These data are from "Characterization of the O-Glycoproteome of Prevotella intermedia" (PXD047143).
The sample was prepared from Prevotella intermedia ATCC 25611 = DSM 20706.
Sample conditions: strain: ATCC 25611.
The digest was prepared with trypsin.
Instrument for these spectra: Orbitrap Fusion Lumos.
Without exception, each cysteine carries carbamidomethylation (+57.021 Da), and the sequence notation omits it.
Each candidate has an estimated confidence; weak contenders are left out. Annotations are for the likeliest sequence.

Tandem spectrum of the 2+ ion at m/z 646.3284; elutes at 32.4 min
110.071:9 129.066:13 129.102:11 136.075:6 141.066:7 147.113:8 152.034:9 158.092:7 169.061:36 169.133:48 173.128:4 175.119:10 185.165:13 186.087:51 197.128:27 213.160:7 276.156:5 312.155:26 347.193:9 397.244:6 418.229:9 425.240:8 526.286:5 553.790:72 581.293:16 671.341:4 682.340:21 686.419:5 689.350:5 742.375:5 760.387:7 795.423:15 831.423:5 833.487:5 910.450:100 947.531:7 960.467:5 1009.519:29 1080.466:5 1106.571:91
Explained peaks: y1 (147.113), y2 (276.156), y3 (347.193), y4 (418.229), y5 (581.293), y6 (682.340), y7 (795.423), y8 (910.450), y9 (1009.519), y10 (1106.571), y10^2 (553.790), b2 (186.087), y1-H2O (129.102), b2-NH3 (169.061), a2 (158.092), int PV-CO (169.133), int PV (197.128), int PVD (312.155), int PVDL (425.240), int PVDLT (526.286), int PVDLTY (689.350), imm(Y) (136.075)
Plausible peptides:
1. GQPVDLTYAAEK 0.99
Matched intensity: 83%
Bond coverage: 10 of 11
Measured neutral mass: 1290.642 Da